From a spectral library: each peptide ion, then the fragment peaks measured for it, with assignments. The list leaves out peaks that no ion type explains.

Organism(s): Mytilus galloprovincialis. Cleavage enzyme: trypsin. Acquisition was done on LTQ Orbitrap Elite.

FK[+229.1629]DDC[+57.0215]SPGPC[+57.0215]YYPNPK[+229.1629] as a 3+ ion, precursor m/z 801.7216
• 120.0806 <3> [imm(F)]
• 133.0431 <3> [imm(C(cam))]
• 136.0758 <12> [imm(Y)]
• 155.0818 <6> [internal PG]
• 184.1076 <2> [internal PN-CO]
• 212.1029 <8> [internal PN]
• 230.0957 <6> [internal PC[+57.0215]-CO]
• 230.1701 <23> [cleaved tag]
• 258.0907 <10> [internal PC[+57.0215]]
• 315.1116 <3> [internal GPC[+57.0215]]
• 376.2762 <10> [y1]
• 412.1644 <7> [internal PGPC[+57.0215]]
• 421.1534 <7> [internal PC[+57.0215]Y]
• 473.3285 <100> [y2]
• 505.3331 <7> [b2]
• 570.3453 <3> [y3-NH3]
• 575.2280 <3> [internal PGPC[+57.0215]Y]
• 587.3708 <15> [y3]
• 620.3589 <7> [b3]
• 667.4019 <3> [y4-NH3]
• 684.4242 <94> [y4]
• 735.3870 <24> [b4]
• 847.4886 <15> [y5]
• 867.4206 <14> [a5]
• 895.4187 <15> [b5]
• 954.4546 <37> [a6]
• 964.4412 <16> [b6-H2O]
• 982.4497 <49> [b6]
• 1010.5487 <3> [y6]
• 1108.5295 <8> [a8]
• 1136.5245 <24> [b8]
• 1267.6384 <2> [y8]
• 1324.6504 <2> [y9]
• 1393.6008 <2> [b10]
Reliability: secure

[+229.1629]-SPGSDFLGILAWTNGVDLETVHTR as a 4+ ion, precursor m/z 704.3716
• 110.0711 <4> [imm(H)]
• 120.0807 <36> [imm(F)]
• 159.0916 <31> [imm(W)]
• 175.1194 <5> [y1]
• 230.1288 <6> [internal AW-CO]
• 230.1706 <6> [cleaved tag]
• 258.1238 <5> [internal AW]
• 284.1971 <5> [internal LGI]
• 317.2019 <12> [b1]
• 357.1416 <4> [internal PGSD]
• 396.1981 <6> [y3-NH3]
• 413.2253 <10> [y3]
• 471.2776 <5> [b3]
• 512.2951 <5> [y4]
• 558.3103 <5> [b4]
• 613.3427 <12> [y5]
• 673.3354 <100> [b5]
• 742.3832 <23> [y6]
• 792.4067 <13> [a6]
• 820.4029 <72> [b6]
• 855.4690 <30> [y7]
• 905.4946 <3> [a7]
• 933.4832 <14> [b7]
• 970.4957 <60> [y8]
• 990.5079 <87> [b8]
• 1069.5562 <8> [y9]
• 1103.5897 <14> [b9]
• 1126.5829 <31> [y10]
• 1223.6069 <8> [y11-NH3]
• 1240.6270 <35> [y11]
• 1324.6470 <8> [y12-NH3]
• 1341.6775 <20> [y12]
Reliability: secure

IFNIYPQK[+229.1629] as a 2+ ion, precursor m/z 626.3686
• 120.0806 <25> [imm(F)]
• 136.0755 <10> [imm(Y)]
• 200.1393 <20> [internal NI-CO]
• 226.1187 <2> [internal PQ]
• 228.1342 <4> [internal NI]
• 230.1702 <36> [cleaved tag]
• 233.1650 <33> [a2]
• 234.1233 <2> [internal FN-CO]
• 249.1596 <3> [internal IY-CO]
• 261.1595 <36> [b2]
• 262.1185 <26> [internal FN]
• 277.1541 <3> [internal IY]
• 347.2076 <3> [a3]
• 375.2023 <35> [b3]
• 376.2762 <32> [y1]
• 391.1985 <2> [internal NIY]
• 487.3062 <3> [y2-NH3]
• 488.2878 <2> [b4]
• 504.3343 <21> [y2]
• 601.3870 <100> [y3]
• 764.4498 <32> [y4]
• 877.5334 <2> [y5]
Reliability: secure

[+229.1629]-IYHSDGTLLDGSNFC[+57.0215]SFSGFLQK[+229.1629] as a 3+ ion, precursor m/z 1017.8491
• 110.0708 <7> [imm(H)]
• 120.0806 <29> [imm(F)]
• 202.0817 <6> [internal SN]
• 230.1698 <55> [cleaved tag]
• 343.2536 <20> [b1]
• 376.2745 <45> [y1]
• 395.1361 <10> [internal FC[+57.0215]S]
• 504.3325 <56> [y2]
• 506.3163 <44> [b2]
• 615.3800 <11> [a3]
• 617.4171 <36> [y3]
• 643.3748 <29> [b3]
• 730.4064 <16> [b4]
• 764.4829 <22> [y4]
• 821.5062 <71> [y5]
• 845.4357 <51> [b5]
• 890.5254 <8> [y6-H2O]
• 902.4551 <19> [b6]
• 908.5355 <100> [y6]
• 975.5023 <17> [a7]
• 985.4911 <23> [b7-H2O]
• 1003.5035 <60> [b7]
• 1055.6031 <21> [y7]
• 1088.5854 <17> [a8]
• 1098.5684 <12> [b8-H2O]
• 1116.5934 <30> [b8]
• 1142.6353 <48> [y8]
• 1229.6663 <50> [b9]
• 1302.6538 <33> [y9]
• 1344.6898 <39> [b10]
• 1449.7317 <9> [y10]
• 1563.7823 <10> [y11]
Reliability: secure